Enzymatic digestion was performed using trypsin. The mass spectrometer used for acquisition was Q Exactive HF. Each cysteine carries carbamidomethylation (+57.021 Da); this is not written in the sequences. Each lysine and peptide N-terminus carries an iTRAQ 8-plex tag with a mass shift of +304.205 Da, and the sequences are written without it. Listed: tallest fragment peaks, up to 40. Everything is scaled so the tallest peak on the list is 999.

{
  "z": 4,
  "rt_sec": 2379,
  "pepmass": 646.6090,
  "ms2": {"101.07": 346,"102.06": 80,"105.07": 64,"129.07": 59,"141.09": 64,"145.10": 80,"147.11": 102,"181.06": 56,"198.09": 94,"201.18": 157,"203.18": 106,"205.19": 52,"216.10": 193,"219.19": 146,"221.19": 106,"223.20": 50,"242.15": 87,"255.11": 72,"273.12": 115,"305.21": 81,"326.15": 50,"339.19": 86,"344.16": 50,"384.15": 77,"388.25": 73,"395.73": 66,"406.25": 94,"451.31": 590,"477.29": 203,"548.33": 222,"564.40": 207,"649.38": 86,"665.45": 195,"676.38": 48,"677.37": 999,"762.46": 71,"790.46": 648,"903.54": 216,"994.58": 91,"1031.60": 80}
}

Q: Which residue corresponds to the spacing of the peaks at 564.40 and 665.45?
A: They sit 101.05 apart, and that matches threonine (T) (residue mass 101.05).

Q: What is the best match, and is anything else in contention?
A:
1. TAAELLQSQGSQAGGSQTLK - secure

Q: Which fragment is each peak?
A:
b4 677.37
b5 790.46
y1 451.31
immonium Q 101.07
b3 548.33
b6 903.54
y2 564.40
b2 477.29
y3 665.45
int(QS) 216.10
int(SQG) 273.12
b1 406.25
int(QS-H2O) 198.09
y7 994.58
int(LQ) 242.15
a4 649.38
whole tag 305.21
immonium E 102.06
b7 1031.60
y4-H2O^2+ 388.25
int(SQG-H2O) 255.11
a5 762.46
int(AG) 129.07
int(QSQ-H2O) 326.15
int(QSQ) 344.16